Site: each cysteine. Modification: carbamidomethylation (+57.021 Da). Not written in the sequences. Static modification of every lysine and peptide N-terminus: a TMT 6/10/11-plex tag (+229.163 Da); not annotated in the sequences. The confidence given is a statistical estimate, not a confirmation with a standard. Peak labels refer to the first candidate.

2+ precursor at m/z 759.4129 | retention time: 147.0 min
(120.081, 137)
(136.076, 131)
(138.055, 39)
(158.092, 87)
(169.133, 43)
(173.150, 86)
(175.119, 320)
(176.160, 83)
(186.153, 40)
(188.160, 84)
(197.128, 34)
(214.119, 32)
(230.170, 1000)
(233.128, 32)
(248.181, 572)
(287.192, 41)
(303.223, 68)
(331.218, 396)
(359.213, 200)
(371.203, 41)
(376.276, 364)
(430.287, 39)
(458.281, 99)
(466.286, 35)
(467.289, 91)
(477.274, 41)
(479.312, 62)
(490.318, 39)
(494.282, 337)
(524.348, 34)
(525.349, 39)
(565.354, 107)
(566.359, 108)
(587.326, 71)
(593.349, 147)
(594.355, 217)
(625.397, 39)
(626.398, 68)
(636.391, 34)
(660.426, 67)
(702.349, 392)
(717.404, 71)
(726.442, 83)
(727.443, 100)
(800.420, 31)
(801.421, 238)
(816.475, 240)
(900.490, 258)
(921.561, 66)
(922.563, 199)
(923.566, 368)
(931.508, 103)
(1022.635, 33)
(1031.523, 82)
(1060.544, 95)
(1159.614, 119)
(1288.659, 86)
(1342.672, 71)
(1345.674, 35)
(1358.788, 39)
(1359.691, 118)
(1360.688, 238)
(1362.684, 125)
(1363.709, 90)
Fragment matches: {"y1-17": 158.092, "y1": 175.119, "tag ion": 230.170, "a1": 331.218, "b1": 359.213, "y3-17": 371.203, "a2": 430.287, "b2": 458.281, "b3": 587.326, "b4": 702.349, "y6": 717.404, "b5": 801.421, "y7": 816.475, "b6": 900.490, "y8": 931.508, "b7": 1031.523, "y9": 1060.544, "y10": 1159.614}
Assignment: EVEDVVMVNVR
Confidence: very strong, 99%
Theoretical neutral mass: 1516.8122 Da | Precursor error: -0.6 ppm | Backbone bonds with an ion: 8 of 10 | Species: Homo sapiens | Order not fixed by the main ion series: V8-V10

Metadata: Material from Homo sapiens was analysed. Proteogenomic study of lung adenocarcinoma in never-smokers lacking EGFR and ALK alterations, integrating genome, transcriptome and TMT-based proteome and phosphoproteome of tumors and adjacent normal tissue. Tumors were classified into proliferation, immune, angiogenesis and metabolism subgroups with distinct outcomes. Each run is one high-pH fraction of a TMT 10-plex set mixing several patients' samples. Protease used: trypsin. For these measurements the instrument was Q Exactive and fragmentation was done by HCD.